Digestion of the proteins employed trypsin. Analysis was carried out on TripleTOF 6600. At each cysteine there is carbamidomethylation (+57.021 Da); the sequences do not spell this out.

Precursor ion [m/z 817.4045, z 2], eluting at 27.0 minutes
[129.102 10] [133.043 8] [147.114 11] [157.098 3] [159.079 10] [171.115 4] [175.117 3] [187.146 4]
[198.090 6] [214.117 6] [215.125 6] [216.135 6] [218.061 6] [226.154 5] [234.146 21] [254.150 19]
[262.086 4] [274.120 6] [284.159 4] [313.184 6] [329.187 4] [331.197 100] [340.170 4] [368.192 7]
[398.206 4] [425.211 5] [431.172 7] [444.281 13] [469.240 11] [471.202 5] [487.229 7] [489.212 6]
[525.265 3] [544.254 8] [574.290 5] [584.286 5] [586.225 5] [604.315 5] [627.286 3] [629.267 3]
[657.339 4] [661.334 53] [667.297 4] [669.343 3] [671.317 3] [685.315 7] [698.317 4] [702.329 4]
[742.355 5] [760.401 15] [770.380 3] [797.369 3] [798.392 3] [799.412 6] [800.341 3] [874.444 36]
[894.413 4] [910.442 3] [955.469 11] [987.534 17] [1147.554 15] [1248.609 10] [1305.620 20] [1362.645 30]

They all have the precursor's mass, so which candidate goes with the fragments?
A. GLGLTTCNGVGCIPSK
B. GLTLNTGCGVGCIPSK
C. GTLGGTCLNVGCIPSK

C fits best. Matched b and y fragment ions: 8 for A, 9 for B and 16 for C.

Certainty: 0.99
Peak identities: 129.102 is y1-H2O, 133.043 is imm(C(cam)), 147.114 is y1, 157.098 is int. VG, 159.079 is b2, 171.115 is int. LG, 214.117 is int. NV, 216.135 is y2-H2O, 218.061 is int. GC, 234.146 is y2, 254.150 is b3-H2O, 262.086 is int. TC, 274.120 is int. CL, 313.184 is y3-H2O, 329.187 is b4, 331.197 is y3, 368.192 is b5-H2O, 431.172 is int. NVGC, 444.281 is y4, 469.240 is b6-H2O, 489.212 is int. TCLN, 574.290 is y10++, 604.315 is y5, 629.267 is b7-H2O, 661.334 is y6, 742.355 is b8-H2O, 760.401 is y7, 874.444 is y8, 955.469 is b10-H2O, 987.534 is y9, 1147.554 is y10, 1248.609 is y11, 1305.620 is y12, 1362.645 is y13